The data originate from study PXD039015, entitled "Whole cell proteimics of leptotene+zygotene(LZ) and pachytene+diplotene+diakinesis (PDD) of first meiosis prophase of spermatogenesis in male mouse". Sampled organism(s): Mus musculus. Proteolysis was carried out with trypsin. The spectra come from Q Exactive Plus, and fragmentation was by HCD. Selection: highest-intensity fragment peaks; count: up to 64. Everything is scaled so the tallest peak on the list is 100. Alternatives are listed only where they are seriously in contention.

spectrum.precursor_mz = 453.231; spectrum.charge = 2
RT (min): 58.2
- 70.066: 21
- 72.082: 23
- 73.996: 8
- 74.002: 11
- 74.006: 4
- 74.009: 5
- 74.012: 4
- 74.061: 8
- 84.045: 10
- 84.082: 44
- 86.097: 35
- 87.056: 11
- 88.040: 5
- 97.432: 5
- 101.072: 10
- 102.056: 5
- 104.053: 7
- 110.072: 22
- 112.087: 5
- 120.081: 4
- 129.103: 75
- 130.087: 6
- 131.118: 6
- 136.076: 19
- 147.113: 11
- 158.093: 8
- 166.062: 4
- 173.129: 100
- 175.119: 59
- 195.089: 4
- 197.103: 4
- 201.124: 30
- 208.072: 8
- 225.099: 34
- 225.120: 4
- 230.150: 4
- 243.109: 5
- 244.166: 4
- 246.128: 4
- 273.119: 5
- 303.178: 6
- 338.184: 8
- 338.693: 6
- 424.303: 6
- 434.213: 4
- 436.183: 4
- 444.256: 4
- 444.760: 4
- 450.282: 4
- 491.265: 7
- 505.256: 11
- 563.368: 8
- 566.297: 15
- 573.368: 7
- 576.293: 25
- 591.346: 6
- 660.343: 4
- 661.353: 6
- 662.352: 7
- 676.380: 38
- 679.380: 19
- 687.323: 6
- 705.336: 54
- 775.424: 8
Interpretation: TVEAAMQR [99%]
Mods: none; Intensity explained: 41%; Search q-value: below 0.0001; Protein match: F-box only protein 22 (Fbxo22, Q78JE5); Precursor neutral mass: 904.447 Da; Stretches of unproven order: T1-V2, A5-M6
Peak annotations:
72.082  immonium V
74.061  a1
84.045  immonium E-H2O
101.072  immonium Q
102.056  immonium E
104.053  immonium M
112.087  immonium R-NH3
158.093  y1-NH3
173.129  a2
175.119  y1
201.124  b2
303.178  y2
505.256  y4
576.293  y5
687.323  y6-H2O
705.336  y6